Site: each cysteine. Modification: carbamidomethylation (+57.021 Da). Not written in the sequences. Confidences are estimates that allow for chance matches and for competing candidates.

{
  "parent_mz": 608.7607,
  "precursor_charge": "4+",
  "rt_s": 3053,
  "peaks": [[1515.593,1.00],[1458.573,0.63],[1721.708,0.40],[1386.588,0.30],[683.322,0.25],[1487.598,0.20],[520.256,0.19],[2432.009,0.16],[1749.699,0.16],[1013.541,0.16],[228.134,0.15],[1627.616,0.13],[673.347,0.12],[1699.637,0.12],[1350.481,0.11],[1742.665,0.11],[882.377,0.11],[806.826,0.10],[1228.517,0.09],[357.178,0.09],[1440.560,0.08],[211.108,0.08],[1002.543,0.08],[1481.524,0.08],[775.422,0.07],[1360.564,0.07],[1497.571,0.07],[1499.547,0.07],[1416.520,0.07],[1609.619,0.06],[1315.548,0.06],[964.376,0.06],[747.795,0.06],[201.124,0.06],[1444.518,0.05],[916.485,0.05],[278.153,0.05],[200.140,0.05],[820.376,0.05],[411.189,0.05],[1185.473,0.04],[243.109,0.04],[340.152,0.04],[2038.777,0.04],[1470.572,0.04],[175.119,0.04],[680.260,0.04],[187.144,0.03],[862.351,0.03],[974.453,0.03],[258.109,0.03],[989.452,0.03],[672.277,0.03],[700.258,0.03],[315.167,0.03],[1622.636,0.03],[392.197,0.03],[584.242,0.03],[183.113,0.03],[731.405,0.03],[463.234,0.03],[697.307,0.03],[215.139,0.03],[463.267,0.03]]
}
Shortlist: unassigned
Observed mass: 2431.014 Da

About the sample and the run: Cell pellets lysed in SDS/DTT with heating and sonication, FASP digestion with trypsin, desalted; nanoLC on a 50 cm C18 column with a 90 min gradient; Q Exactive data-dependent top-10 HCD. Sample conditions: organism: Treponema phagedenis; material: cell pellet. The proteins had been digested by trypsin. For these measurements the instrument was Q Exactive.